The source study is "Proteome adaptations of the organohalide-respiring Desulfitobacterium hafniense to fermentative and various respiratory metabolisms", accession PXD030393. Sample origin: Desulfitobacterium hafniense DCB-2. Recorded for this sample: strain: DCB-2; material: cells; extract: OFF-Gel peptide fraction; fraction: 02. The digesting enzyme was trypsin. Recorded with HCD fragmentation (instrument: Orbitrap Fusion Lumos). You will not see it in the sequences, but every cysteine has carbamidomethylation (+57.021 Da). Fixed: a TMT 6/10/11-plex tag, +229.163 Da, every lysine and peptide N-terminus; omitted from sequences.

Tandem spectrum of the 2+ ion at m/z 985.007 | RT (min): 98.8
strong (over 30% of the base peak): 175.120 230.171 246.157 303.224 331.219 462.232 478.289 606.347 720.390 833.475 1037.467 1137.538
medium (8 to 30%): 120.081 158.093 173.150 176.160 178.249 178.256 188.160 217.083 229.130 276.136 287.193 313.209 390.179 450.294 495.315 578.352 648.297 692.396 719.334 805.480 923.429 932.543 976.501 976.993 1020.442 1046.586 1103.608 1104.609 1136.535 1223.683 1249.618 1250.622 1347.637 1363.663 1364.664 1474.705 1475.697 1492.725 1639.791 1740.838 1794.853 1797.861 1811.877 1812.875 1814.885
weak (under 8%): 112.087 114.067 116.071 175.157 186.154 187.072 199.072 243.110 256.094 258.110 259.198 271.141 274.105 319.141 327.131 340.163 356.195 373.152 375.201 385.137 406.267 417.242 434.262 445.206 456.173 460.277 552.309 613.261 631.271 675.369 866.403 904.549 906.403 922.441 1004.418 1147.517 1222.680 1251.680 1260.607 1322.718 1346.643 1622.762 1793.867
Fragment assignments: 175.120 is y(1) +R | 246.157 is y(2) +A | 375.201 is y(3) +Q(deam) | 462.232 is y(4) +S | 648.297 is y(6) +GE | 719.334 is y(7) +A | 866.403 is y(8) +F | 923.429 is y(9) +G | 1037.467 is y(10) +N | 1136.535 is y(11) +V | 1249.618 is y(12) +L | 1363.663 is y(13) +N | 331.219 is b(1) +T | 478.289 is b(2) +F | 606.347 is b(3) +Q | 720.390 is b(4) +N | 833.475 is b(5) +L | 932.543 is b(6) +V | 1046.586 is b(7) +N | 1103.608 is b(8) +G | 158.093 is y(1)-NH3 | 229.130 is y(2)-NH3 | 445.206 is y(4)-NH3 | 631.271 is y(6)-NH3 | 906.403 is y(9)-NH3 | 1020.442 is y(10)-NH3 | 1346.643 is y(13)-NH3 | 1474.705 is y(14)-NH3 | 460.277 is b(2)-H2O | 303.224 is a(1) | 450.294 is a(2) | 578.352 is a(3) | 692.396 is a(4) | 805.480 is a(5) | 904.549 is a(6) | 976.501 is precursor-NH3++ | 187.072 is internal GE | 199.072 is internal ES-H2O | 217.083 is internal ES | 243.110 is internal QN | 256.094 is internal GES-H2O | 258.110 is internal AGE | 271.141 is internal VNG | 274.105 is internal GES | 276.136 is internal FQ | 319.141 is internal NGF | 356.195 is internal QNL | 390.179 is internal FQN | 112.087 is R-NH3 immonium | 120.081 is F immonium | 230.171 is whole tag | 1104.609 is b(8) M+1 | 1475.697 is y(14)-NH3 M+1
Shortlist:
#1 TFQNLVNGFAGESQ(deam)AR: 0.99
Theoretical neutral mass: 1967.9904 Da; Intensity explained: 69%; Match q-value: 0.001; Protein match: Rubrerythrin (Dhaf_0382, B8G1S6); Organism: Desulfitobacterium hafniense; Neutral mass: 1967.999 Da